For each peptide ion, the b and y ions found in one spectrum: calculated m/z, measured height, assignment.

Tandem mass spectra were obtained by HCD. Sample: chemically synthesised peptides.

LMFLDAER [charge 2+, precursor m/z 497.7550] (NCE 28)
175.119 | 2 <y1>
245.132 | 25 <b2>
302.158 | 1 <y5²⁺>
304.162 | 1 <y2>
375.199 | 7 <y3>
375.693 | 6 <y6²⁺>
392.200 | 7 <b3>
441.213 | 3 <y7²⁺>
490.226 | 21 <y4>
505.284 | 1 <b4>
603.310 | 25 <y5>
620.311 | 1 <b5>
750.378 | 100 <y6>
881.419 | 15 <y7>

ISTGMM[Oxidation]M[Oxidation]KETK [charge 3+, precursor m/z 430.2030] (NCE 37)
147.113 | 83 <y1>
201.123 | 47 <b2>
248.160 | 100 <y2>
302.171 | 6 <b3>
359.193 | 33 <b4>
377.203 | 21 <y3>
465.708 | 7 <y7²⁺>
494.219 | 14 <y8²⁺>
505.298 | 29 <y4>
544.743 | 4 <y9²⁺>
652.333 | 22 <y5>
799.369 | 15 <y6>
930.409 | 7 <y7>
987.431 | 8 <y8>

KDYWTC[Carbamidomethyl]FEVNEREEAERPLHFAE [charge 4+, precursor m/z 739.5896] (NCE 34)
148.060 | 71 <y1>
219.098 | 41 <y2>
244.129 | 38 <b2>
366.166 | 12 <y3>
407.193 | 17 <b3>
503.225 | 7 <y4>
593.272 | 16 <b4>
609.299 | 6 <y15³⁺>
694.320 | 9 <b5>
713.362 | 9 <y6>
754.680 | 8 <y18³⁺>
818.378 | 41 <b19³⁺>
864.064 | 100 <b20³⁺>
913.445 | 26 <y15²⁺>
936.766 | 7 <b22³⁺>
977.966 | 21 <y16²⁺>
1051.500 | 33 <y17²⁺>
1069.542 | 8 <y9>
1131.516 | 27 <y18²⁺>
1182.040 | 33 <y19²⁺>

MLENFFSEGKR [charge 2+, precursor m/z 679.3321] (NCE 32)
175.119 | 31 <y1>
245.132 | 71 <b2>
303.214 | 3 <y2>
360.235 | 25 <y3>
362.193 | 2 <y6²⁺>
374.174 | 21 <b3>
435.727 | 5 <y7²⁺>
488.217 | 10 <b4>
489.278 | 10 <y4>
492.749 | 13 <y8²⁺>
557.270 | 25 <y9²⁺>
576.310 | 61 <y5>
613.812 | 23 <y10²⁺>
635.286 | 8 <b5>
723.378 | 98 <y6>
782.354 | 1 <b6>
870.447 | 53 <y7>
984.490 | 74 <y8>
1113.532 | 100 <y9>
1226.616 | 15 <y10>